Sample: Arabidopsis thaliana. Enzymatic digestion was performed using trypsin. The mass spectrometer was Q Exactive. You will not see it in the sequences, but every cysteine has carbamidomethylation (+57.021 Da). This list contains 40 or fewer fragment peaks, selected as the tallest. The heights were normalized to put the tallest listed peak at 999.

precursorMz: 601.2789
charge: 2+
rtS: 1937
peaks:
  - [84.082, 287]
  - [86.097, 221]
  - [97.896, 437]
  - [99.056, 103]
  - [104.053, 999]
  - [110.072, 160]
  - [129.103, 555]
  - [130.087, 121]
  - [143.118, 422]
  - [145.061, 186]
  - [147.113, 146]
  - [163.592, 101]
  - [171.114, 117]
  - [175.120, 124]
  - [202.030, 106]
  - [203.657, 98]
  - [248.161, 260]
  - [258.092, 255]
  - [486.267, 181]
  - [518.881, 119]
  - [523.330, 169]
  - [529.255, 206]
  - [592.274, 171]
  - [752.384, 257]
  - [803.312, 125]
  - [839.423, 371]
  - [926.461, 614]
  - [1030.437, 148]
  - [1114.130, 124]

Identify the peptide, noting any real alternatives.
GSMSSNDFKTK (firm, 99%)

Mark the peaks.
147.11 is y1, 248.16 is y2, 523.33 is y4, 752.38 is y6, 839.42 is y7, 926.46 is y8, 529.26 is y9++, 145.06 is b2, 129.10 is y1-H2O, 130.09 is y1-NH3, 258.09 is b3-H2O, 592.27 is p-H2O++, 84.08 is K-NH3 immonium, 104.05 is M immonium

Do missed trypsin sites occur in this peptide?
The missed-cleavage count is 1, with no cut after K9.

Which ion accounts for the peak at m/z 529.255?
The peak at m/z 529.255 is the ion y9++, which here means the last 9 residues (MSSNDFKTK), charge 2+.

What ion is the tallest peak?
Assignment for m/z 104.053: M immonium, i.e. the immonium ion of methionine.